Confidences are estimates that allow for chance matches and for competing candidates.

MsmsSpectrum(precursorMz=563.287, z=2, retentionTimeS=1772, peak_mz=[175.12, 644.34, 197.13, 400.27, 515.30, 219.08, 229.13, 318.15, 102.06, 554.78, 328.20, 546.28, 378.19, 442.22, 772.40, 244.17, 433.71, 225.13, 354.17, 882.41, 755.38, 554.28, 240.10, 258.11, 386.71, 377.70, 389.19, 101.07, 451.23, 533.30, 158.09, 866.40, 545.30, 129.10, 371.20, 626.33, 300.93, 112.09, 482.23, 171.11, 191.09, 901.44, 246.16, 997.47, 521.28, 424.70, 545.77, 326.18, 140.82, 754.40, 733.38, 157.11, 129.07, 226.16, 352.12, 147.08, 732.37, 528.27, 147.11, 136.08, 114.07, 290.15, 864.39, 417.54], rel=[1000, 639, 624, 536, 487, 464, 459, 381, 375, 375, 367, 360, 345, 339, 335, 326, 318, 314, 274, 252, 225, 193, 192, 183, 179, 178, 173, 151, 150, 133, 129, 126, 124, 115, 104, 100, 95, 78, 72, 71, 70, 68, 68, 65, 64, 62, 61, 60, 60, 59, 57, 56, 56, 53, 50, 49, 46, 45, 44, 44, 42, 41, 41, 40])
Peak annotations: {"imm(Q)": 101.07, "imm(E)": 102.06, "imm(R-NH3)": 112.09, "y1-H2O": 129.10, "y1": 147.11, "a2": 197.13, "b2": 225.13, "y2-H2O": 226.16, "internal EQ-H2O": 240.10, "y2": 244.17, "internal EQ": 258.11, "a3": 326.18, "b3": 354.17, "internal LEQ": 371.20, "y6-H2O 2+": 377.70, "y6-NH3 2+": 378.19, "y6 2+": 386.71, "y3": 400.27, "y7-H2O 2+": 442.22, "y7 2+": 451.23, "b4": 482.23, "y4": 515.30, "prec-H2O 2+": 554.28, "prec-NH3 2+": 554.78, "y5-H2O": 626.33, "y5": 644.34, "y6-H2O": 754.40, "y6-NH3": 755.38, "y6": 772.40, "b7-H2O": 864.39, "b7": 882.41, "y7": 901.44}
Possible sequences:
1. (-17.03)-QLEQEDRPK 0.99
Elemental formula: C47H76N14O18
Calculated mass: 1124.5462 Da
Explained intensity: 59%
Bond coverage: 7 of 8
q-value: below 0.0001
Measured neutral mass: 1124.559 Da

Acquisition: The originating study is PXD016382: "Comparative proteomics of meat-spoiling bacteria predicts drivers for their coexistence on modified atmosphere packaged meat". Recorded for this sample: material: bacterial cells; medium: meat simulation medium; time: exponential growth phase. Enzyme: trypsin. The measurements used Q Exactive HF-X as the mass spectrometer and HCD for fragmentation.